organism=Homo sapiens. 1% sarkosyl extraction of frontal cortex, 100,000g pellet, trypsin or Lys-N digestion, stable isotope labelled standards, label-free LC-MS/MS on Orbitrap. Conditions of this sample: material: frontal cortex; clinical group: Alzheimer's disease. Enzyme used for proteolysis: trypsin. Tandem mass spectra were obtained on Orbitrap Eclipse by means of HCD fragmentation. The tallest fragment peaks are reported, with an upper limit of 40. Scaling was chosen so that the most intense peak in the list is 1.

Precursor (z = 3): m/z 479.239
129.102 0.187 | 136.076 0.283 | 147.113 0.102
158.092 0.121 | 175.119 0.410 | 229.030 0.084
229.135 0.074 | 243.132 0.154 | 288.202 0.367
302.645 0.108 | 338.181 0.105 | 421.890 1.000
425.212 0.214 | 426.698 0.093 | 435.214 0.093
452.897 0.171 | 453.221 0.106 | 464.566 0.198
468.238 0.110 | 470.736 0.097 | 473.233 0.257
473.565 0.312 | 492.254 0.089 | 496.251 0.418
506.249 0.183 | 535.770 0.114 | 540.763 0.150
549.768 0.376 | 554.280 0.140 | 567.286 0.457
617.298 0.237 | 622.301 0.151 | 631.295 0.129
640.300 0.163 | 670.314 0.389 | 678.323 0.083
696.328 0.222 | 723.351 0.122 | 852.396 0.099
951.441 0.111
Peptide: GDRRPGTEAASYR, probability 99%
Modifications: none | Molecular formula: C58H94N22O21 | Theoretical neutral mass: 1434.6964 Da | Explained intensity: 71% | Bonds covered: 9 of 12 | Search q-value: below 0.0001 | Stretches of unproven order: G1-D2, P5-T7
Interpreted peaks: y11 3+ (421.890); y5 (567.286); y4 (496.251); y1 (175.119); b11 2+ (549.768); p-NH3 3+ (473.565); immonium Y (136.076); p-H2O 3+ (473.233); y6 (696.328); y3 (425.212); b10 2+ (506.249); b4 2+ (243.132); b6-NH3 (622.301); b11-H2O 2+ (540.763); y10 2+ (554.280); b12 2+ (631.295); b7-NH3 (723.351); y1-NH3 (158.092); y9 (951.441); b4-NH3 (468.238); y2 (338.181); b8-NH3 (852.396); b9 2+ (470.736); b8 2+ (435.214); b8-NH3 2+ (426.698); y6-H2O (678.323)